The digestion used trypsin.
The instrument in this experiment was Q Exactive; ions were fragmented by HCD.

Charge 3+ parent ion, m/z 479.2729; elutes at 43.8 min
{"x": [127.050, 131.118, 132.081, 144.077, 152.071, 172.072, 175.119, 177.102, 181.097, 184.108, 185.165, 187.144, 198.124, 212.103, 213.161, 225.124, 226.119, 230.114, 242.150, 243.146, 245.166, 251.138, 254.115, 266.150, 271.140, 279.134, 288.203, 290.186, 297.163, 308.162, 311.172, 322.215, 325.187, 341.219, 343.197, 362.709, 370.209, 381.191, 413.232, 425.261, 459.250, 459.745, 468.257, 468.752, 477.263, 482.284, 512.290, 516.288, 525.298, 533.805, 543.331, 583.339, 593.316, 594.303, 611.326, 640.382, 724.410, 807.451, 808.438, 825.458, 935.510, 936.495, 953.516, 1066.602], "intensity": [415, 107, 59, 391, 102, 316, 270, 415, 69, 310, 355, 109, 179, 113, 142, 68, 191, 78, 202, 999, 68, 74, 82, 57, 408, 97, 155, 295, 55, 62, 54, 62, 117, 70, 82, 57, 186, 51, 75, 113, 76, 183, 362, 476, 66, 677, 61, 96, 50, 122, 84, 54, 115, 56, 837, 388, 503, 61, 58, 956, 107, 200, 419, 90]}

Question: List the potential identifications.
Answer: (cam)-NVVLQTLEGHLR (probable, 90%)

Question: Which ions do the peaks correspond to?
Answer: 175.119 -> y1; 288.203 -> y2; 425.261 -> y3; 482.284 -> y4; 611.326 -> y5; 724.410 -> y6; 362.709 -> y6^2; 825.458 -> y7; 413.232 -> y7^2; 953.516 -> y8; 477.263 -> y8^2; 1066.602 -> y9; 533.805 -> y9^2; 583.339 -> y10^2; 172.072 -> b1; 271.140 -> b2; 370.209 -> b3; 593.316 -> y5-H2O; 594.303 -> y5-NH3; 297.163 -> y5-H2O^2; 807.451 -> y7-H2O; 808.438 -> y7-NH3; 935.510 -> y8-H2O; 936.495 -> y8-NH3; 468.257 -> y8-H2O^2; 468.752 -> y8-NH3^2; 254.115 -> b2-NH3; 144.077 -> a1; 243.146 -> a2; 185.165 -> internal VL-CO; 212.103 -> internal QT-H2O; 213.161 -> internal VL; 230.114 -> internal QT; 242.150 -> internal LQ; 325.187 -> internal LQT-H2O; 341.219 -> internal VLQ; 343.197 -> internal LQT

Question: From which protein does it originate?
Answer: Flotillin-2 (FLOT2, Q14254), residues 101 to 112.

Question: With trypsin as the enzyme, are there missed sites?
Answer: Zero missed sites.

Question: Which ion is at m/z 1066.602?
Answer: Peak at m/z 1066.602, assigned y9: the last 9 residues (LQTLEGHLR), charge 1+.